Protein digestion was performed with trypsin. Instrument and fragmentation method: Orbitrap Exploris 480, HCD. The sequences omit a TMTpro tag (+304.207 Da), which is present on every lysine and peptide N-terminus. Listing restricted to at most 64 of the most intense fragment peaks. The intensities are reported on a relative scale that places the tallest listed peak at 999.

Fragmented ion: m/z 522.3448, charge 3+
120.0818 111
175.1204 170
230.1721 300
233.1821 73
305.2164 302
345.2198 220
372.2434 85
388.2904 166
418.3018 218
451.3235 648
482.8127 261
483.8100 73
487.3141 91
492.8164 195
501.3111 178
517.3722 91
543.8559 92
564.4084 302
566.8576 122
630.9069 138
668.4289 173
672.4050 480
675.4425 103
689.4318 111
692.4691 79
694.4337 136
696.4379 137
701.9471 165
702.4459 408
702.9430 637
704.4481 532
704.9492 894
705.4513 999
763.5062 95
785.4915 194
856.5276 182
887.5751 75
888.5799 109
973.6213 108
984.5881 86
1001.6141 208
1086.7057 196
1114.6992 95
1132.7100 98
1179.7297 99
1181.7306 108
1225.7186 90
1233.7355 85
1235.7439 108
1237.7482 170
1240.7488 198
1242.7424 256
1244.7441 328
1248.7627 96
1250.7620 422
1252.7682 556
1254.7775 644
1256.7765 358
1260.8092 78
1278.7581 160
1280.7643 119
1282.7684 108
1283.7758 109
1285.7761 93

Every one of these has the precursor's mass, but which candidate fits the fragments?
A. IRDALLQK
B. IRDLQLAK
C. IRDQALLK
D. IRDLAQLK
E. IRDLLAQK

D = IRDLAQLK. Compare the matched b and y ions: 6 for A, 6 for B, 8 for C, 10 for D and 6 for E.

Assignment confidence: very high, 99%
Fragment matches: 451.3235 is y(1); 564.4084 is y(2); 692.4691 is y(3); 763.5062 is y(4); 418.3018 is b(1); 689.4318 is b(3); 345.2198 is b(3)^2; 1001.6141 is b(6); 501.3111 is b(6)^2; 1114.6992 is b(7); 675.4425 is y(3)-NH3; 672.4050 is b(3)-NH3; 785.4915 is b(4)-NH3; 856.5276 is b(5)-NH3; 984.5881 is b(6)-NH3; 973.6213 is a(6); 1086.7057 is a(7); 305.2164 is tag ion